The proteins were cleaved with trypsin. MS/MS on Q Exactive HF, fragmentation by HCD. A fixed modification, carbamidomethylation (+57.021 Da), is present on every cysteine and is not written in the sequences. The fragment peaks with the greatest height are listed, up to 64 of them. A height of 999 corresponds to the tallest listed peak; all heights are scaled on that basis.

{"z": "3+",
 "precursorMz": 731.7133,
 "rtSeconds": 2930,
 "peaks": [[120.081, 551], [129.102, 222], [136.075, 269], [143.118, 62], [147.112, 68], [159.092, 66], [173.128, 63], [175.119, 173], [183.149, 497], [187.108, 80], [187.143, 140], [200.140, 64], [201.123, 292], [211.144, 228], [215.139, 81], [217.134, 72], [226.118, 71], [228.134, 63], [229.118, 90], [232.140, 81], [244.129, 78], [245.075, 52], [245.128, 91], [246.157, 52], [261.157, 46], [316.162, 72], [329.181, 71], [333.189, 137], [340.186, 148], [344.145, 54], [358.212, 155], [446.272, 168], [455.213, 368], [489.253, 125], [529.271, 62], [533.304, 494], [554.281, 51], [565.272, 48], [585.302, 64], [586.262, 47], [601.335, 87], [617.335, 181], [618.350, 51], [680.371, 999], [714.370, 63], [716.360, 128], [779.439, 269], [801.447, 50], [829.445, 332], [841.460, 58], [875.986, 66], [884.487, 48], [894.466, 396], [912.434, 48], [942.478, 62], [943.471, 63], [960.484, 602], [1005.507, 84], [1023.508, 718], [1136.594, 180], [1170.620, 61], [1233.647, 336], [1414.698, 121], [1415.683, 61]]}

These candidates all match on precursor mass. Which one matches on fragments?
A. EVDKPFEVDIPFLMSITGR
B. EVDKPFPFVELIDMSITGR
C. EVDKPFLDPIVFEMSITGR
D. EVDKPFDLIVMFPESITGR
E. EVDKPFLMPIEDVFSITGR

E
Count the b and y ions that match: 8 for A, 11 for B, 9 for C, 10 for D and 19 for E.

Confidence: almost certain
What each peak is: y1 (175.119), y2 (232.140), y3 (333.189), y4 (446.272), y5 (533.304), y6 (680.371), y7 (779.439), y8 (894.466), y9 (1023.508), y10 (1136.594), y11 (1233.647), y16^3+ (617.335), b2 (229.118), b3 (344.145), b6 (716.360), b7 (829.445), b8 (960.484), b9^2+ (529.271), b10 (1170.620), b12 (1414.698), y3-17 (316.162), y9-18 (1005.507), b4-17 (455.213), b8-18 (942.478), a2 (201.123), a7 (801.447), PI-28 internal (183.149), IT-28 internal (187.143), PI internal (211.144), IT internal (215.139), PF-28 internal (217.134), DK internal (244.129), ED internal (245.075), PF internal (245.128), PIE internal (340.186), PFL internal (358.212), PFLM internal (489.253), PIEDV internal (554.281), F immonium (120.081)